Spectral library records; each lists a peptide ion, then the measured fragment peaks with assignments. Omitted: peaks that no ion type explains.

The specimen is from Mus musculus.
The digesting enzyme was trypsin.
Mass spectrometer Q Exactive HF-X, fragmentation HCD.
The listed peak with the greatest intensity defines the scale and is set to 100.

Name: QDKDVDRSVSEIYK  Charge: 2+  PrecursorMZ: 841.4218
- 129.102=44.4 y1-H2O
- 130.087=11.6 y1-NH3
- 136.076=13.1 imm. Y
- 147.113=23.8 y1
- 310.176=43.5 y2
- 404.214=6.1 y7-H2O 2+
- 423.260=10.1 y3
- 470.190=4.5 b4-NH3
- 589.801=3.0 y10-NH3 2+
- 590.308=3.4 y10-NH3 2+ isotope
- 621.293=13.5 b11-H2O 2+
- 630.299=13.6 b11 2+
- 677.833=11.1 b12-H2O 2+
- 719.881=29.5 y12 2+
- 759.365=8.9 b13-H2O 2+
- 768.369=9.5 b13 2+
- 832.419=54.2 precursor-H2O 2+
- 832.913=100.0 precursor-NH3 2+
- 1195.639=6.3 y10
- 1241.559=4.0 b11-H2O
- 1242.565=8.9 b11-NH3
- 1259.585=12.1 b11
- 1310.648=4.1 y11
- 1355.641=6.8 b12-NH3
- 1372.669=11.8 b12
- 1438.769=2.7 y12
- 1517.724=1.6 b13-H2O
- 1518.692=2.6 b13-NH3
- 1535.737=4.2 b13
- 1536.731=4.3 b13 isotope
- 1553.761=1.5 y13
Conf.: firm, 99%

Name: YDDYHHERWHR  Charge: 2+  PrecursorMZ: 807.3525
- 157.108=7.9 y1-H2O
- 158.092=5.9 y1-NH3
- 175.119=100.0 y1
- 301.129=8.9 internal-YH
- 312.177=8.0 y2
- 394.123=4.0 b3
- 498.255=12.3 y3
- 520.750=6.1 y7-NH3 2+
- 529.264=5.8 y7 2+
- 610.795=89.8 y8 2+
- 668.308=61.0 y9 2+
- 798.350=21.5 precursor-H2O 2+
- 798.843=54.1 precursor-NH3 2+
- 903.421=13.4 y6-NH3
- 960.339=9.9 b7
- 1116.459=5.4 b8
- 1411.588=6.6 a10
- 1439.572=23.4 b10
Conf.: firm, 99%

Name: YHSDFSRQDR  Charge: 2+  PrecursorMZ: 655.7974
- 110.072=28.8 imm. H
- 136.075=9.9 imm. Y
- 175.119=100.0 y1
- 273.135=18.5 a2
- 301.130=61.9 b2
- 340.125=4.1 internal-HSD
- 388.161=8.2 b3
- 404.706=25.3 y6 2+
- 418.206=3.8 y3
- 462.220=4.8 y7 2+
- 503.188=14.0 b4
- 565.749=16.2 y9-NH3 2+
- 574.264=15.0 y9 2+
- 646.791=37.7 precursor-H2O 2+
- 647.288=47.4 precursor-NH3 2+
- 790.396=5.7 y6-H2O
- 808.404=9.5 y6
- 906.402=7.5 y7-NH3
- 992.449=5.7 y8-H2O
- 993.439=22.3 y8-NH3
- 1010.461=6.9 y8
- 1136.474=33.1 b9
Conf.: firm, 99%